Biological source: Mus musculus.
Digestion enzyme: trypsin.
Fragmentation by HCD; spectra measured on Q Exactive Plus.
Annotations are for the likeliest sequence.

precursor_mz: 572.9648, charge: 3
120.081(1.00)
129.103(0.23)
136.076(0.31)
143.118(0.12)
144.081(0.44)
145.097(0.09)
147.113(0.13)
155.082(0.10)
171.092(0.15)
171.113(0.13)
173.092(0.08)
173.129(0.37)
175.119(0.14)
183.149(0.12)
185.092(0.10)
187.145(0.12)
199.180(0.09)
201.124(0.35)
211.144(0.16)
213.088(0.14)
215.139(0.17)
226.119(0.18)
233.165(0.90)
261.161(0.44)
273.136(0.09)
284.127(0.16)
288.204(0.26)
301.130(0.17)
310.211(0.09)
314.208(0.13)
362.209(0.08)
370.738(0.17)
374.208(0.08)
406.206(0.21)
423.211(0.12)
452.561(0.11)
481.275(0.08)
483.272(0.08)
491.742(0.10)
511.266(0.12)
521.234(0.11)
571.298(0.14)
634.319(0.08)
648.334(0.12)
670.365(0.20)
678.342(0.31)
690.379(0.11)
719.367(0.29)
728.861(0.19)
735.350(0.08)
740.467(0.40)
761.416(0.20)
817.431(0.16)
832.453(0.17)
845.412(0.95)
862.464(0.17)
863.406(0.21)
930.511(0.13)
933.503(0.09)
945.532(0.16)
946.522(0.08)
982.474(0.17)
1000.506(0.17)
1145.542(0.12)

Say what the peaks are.
175.119 → y1
406.206 → y4
521.234 → y5
634.319 → y6
845.412 → y8
423.211 → y8²⁺
982.474 → y9
491.742 → y9²⁺
1145.542 → y10
678.342 → y12²⁺
452.561 → y12³⁺
728.861 → y13²⁺
261.161 → b2
362.209 → b3
233.165 → a2
183.149 → int(PI-CO)
187.145 → int(LT-CO)
211.144 → int(PI)
215.139 → int(LT)
273.136 → int(YH-CO)
301.130 → int(YH)
374.208 → int(PIY)
511.266 → int(PIYH)
120.081 → immonium F
136.076 → immonium Y

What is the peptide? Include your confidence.
1) FLTPIYHPNIDSSGR - very high